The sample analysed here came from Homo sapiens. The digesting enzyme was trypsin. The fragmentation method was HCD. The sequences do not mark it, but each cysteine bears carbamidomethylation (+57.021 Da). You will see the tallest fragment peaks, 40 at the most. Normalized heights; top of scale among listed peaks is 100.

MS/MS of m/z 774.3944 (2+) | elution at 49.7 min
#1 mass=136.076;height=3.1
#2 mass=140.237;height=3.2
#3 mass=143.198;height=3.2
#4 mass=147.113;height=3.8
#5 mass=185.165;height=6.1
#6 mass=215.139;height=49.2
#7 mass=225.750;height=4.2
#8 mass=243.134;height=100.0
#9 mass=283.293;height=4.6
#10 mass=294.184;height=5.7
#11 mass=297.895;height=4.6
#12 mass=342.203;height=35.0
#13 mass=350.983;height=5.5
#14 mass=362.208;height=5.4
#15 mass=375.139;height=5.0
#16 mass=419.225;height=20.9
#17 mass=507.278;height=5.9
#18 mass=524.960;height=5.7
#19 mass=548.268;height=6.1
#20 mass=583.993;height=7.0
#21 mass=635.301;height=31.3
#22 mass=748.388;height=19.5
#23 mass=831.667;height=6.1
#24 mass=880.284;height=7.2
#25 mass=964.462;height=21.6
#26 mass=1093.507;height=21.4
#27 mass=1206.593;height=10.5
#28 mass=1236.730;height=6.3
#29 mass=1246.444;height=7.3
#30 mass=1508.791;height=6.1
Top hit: LEVLESQ[Deamidated]LSEGSQK
ID confidence: secure
Chemical formula: C65H110N16O27; Monoisotopic mass: 1546.7726 Da; Protein match: Meiotic nuclear division protein 1 homolog (MND1, Q9BWT6); Protein's organism: Homo sapiens; Observed mass: 1546.774 Da; Order not fixed by the main ion series: L1-E2, S6-Q7, S12-Q13
Marked peaks:
m/z 147.113: y1
m/z 362.208: y3
m/z 419.225: y4
m/z 548.268: y5
m/z 635.301: y6
m/z 748.388: y7
m/z 964.462: y9
m/z 1093.507: y10
m/z 1206.593: y11
m/z 243.134: b2
m/z 342.203: b3
m/z 215.139: a2